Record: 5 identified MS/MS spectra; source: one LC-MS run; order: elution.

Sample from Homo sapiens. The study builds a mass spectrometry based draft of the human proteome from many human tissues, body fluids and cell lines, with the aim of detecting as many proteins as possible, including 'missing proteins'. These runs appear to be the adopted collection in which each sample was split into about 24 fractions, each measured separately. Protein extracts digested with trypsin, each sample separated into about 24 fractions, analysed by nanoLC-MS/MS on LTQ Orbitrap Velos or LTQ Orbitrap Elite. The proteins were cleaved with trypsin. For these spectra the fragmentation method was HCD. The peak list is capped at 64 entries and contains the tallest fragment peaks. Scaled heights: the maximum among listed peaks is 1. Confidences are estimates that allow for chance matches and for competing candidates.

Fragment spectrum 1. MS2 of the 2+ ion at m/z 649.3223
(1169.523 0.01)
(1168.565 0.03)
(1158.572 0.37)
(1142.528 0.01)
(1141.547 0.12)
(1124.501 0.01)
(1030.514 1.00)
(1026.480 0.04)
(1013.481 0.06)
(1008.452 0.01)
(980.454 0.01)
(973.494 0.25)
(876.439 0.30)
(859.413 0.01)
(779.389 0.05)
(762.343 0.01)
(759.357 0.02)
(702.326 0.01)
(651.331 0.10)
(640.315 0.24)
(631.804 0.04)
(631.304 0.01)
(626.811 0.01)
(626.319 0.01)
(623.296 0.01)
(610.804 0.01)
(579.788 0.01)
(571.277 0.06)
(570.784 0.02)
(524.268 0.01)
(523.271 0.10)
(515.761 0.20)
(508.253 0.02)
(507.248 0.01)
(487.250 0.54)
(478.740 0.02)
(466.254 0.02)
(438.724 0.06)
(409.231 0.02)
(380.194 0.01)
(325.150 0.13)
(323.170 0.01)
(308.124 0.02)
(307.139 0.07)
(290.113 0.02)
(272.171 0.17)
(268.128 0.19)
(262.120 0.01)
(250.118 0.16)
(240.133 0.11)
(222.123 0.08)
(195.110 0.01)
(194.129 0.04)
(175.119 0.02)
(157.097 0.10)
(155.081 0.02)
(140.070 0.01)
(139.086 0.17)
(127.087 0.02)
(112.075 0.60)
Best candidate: (+42.01)-PQGPPQQGGHPR
Confidence: very high
Close rivals: none found
Peak labels:
1030.514 y10
112.075 a1
487.250 y9 2+
1158.572 y11
876.439 y8
973.494 y9
640.315 precursor-H2O 2+
515.761 y10 2+
268.128 b2
272.171 y2
250.118 b2-H2O
325.150 b3
1141.547 y11-NH3
240.133 a2
523.271 y5
651.331 y6
307.139 b3-H2O
1013.481 y10-NH3
438.724 y8 2+
571.277 y11-NH3 2+
779.389 y7
1026.480 b10
466.254 y4
478.740 y9-NH3 2+
175.119 y1
155.081 int GP
409.231 y3
508.253 int PPQQG
127.087 int GP-CO
308.124 b3-NH3
859.413 y8-NH3
195.110 int PP
507.248 y10-NH3 2+
140.070 b1
380.194 int QGPP
579.788 y11 2+
323.170 int PPQ

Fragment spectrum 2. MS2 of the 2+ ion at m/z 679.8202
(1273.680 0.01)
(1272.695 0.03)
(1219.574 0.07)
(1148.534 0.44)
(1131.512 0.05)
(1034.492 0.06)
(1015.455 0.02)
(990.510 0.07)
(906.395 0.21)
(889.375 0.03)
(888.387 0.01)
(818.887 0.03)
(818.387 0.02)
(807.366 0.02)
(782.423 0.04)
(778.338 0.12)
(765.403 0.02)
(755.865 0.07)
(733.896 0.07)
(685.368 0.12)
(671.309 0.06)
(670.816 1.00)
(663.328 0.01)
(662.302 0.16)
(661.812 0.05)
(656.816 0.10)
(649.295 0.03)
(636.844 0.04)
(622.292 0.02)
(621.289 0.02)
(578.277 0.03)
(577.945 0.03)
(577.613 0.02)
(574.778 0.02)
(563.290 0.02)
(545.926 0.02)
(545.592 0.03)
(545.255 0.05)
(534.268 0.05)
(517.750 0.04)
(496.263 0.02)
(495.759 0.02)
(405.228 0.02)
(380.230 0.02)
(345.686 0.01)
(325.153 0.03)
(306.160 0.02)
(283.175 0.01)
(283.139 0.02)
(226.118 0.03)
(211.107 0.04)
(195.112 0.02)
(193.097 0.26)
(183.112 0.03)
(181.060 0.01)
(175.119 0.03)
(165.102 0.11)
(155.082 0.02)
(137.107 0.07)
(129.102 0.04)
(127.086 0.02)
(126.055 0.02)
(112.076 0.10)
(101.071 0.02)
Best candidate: (+42.01)-PANKQEDEVMR
Confidence: very high
Close rivals: none found
Peak labels:
670.816 precursor-H2O 2+
1148.534 y9
193.097 b2-H2O
906.395 y7
778.338 y6
112.076 a1
1219.574 y10
1034.492 y8
671.309 precursor-NH3 2+
534.268 y4
1131.512 y9-NH3
517.750 y8 2+
211.107 b2
649.295 y5
175.119 y1
183.112 a2
325.153 b3
889.375 y7-NH3
563.290 b5-H2O
807.366 b7-H2O
306.160 y2
405.228 y3
574.778 y9 2+
101.071 immonium Q
888.387 y7-H2O

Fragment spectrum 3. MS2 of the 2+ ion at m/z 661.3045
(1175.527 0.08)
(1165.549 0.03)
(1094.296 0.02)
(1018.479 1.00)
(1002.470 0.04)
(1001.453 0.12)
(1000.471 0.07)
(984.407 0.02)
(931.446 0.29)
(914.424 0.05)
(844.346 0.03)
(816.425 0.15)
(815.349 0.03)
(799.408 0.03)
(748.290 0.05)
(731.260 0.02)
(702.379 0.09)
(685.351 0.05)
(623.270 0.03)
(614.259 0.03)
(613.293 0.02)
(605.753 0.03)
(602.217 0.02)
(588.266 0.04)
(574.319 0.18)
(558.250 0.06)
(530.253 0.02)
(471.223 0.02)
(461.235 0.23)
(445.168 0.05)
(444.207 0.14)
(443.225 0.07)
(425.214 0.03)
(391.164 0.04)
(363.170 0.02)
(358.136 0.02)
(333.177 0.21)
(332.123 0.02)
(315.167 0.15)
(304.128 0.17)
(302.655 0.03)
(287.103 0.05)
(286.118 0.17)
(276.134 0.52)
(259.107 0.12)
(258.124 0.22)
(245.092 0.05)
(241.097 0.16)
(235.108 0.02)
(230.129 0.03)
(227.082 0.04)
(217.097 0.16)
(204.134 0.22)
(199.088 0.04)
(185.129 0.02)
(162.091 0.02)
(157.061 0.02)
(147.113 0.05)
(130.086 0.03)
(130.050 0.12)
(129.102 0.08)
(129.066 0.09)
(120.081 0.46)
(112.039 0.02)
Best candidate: (+42.01)-NFSDNQLQEGK
Confidence: very high
Close rivals: none found
Peak labels:
1018.479 y9
276.134 a2
120.081 immonium F
931.446 y8
461.235 y4
204.134 y2
333.177 y3
574.319 y5
304.128 b2
286.118 b2-H2O
217.097 int FS-H2O
315.167 y3-H2O
816.425 y7
444.207 y4-NH3
1001.453 y9-NH3
129.066 a1
702.379 y6
129.102 y1-H2O
1000.471 y9-H2O
443.225 y4-H2O
445.168 int SDNQ
287.103 b2-NH3
748.290 b6
147.113 y1
914.424 y8-NH3
685.351 y6-NH3
391.164 b3
1165.549 y10
844.346 b7-NH3
130.086 y1-NH3
602.217 b5-H2O
471.223 int DNQL
235.108 int FS
363.170 a3
358.136 int DNQ
157.061 b1
731.260 b6-NH3

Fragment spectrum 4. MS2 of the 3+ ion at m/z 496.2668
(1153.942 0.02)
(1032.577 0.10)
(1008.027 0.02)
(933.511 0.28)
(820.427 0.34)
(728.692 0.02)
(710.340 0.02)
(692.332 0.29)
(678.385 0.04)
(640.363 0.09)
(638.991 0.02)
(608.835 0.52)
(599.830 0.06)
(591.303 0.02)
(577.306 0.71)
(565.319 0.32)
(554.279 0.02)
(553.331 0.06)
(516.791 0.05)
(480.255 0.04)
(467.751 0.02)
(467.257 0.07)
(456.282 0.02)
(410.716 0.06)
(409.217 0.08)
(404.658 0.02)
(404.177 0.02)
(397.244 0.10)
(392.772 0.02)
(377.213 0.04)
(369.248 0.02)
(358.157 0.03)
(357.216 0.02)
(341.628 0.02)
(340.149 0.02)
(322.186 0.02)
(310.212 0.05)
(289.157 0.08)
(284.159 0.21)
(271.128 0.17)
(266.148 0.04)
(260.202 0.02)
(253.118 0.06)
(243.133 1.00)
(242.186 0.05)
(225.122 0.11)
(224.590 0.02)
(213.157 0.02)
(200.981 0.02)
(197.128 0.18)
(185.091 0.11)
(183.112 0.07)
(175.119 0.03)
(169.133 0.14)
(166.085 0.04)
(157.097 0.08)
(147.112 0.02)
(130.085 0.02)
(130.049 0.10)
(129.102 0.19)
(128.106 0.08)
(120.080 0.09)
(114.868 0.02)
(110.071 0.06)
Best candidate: (+42.01)-DISPVLKDPASFR
Confidence: very high
Close rivals: none found
Peak labels:
243.133 a2
577.306 y5
608.835 y11 2+
820.427 y7
565.319 y10 2+
692.332 y6
933.511 y8
284.159 int SPV
197.128 int PV
271.128 b2
169.133 int PV-CO
185.091 int SP
397.244 int ISPV
1032.577 y9
130.049 a1
120.080 immonium F
289.157 y5 2+
409.217 y3
157.097 int SP-CO
467.257 y8 2+
599.830 y11-H2O 2+
553.331 int PVLKD
410.716 y7 2+
253.118 b2-H2O
516.791 y9 2+
242.186 int LK
310.212 int PVL
266.148 int SPV-H2O
377.213 y10 3+
480.255 y4
358.157 b3
175.119 y1
554.279 b5
340.149 b3-H2O
213.157 int VL
456.282 int VLKD
322.186 y2

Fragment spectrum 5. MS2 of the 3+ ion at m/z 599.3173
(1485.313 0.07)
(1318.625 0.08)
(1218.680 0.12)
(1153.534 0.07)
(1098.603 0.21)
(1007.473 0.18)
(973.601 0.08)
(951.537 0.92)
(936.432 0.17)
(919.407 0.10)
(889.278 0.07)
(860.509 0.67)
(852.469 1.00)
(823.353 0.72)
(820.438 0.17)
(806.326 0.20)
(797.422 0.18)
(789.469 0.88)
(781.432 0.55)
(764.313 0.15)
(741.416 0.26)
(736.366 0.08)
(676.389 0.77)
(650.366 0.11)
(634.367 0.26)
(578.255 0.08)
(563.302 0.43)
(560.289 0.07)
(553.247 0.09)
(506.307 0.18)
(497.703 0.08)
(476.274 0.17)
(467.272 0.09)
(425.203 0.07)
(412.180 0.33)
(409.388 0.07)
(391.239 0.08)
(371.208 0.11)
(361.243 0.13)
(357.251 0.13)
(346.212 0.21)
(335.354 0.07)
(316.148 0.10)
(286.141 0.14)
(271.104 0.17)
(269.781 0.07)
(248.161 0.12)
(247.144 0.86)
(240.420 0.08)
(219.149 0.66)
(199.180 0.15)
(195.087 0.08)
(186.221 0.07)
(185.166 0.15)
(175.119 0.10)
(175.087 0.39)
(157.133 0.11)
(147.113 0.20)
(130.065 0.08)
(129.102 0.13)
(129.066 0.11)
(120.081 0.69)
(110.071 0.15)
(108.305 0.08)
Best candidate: (+42.01)-NGGLGHMNIALLSDLTK
Confidence: very high
Close rivals: none found
Peak labels:
789.469 y7
676.389 y6
823.353 b8
860.509 y8
563.302 y5
412.180 b8 2+
147.113 y1
806.326 b8-NH3
1007.473 b10
476.274 y4
936.432 b9
820.438 y16 2+
271.104 b3
110.071 immonium H
129.102 y1-H2O
361.243 y3
248.161 y2
1218.680 y11
129.066 a1
316.148 int LSD
919.407 b9-NH3
973.601 y9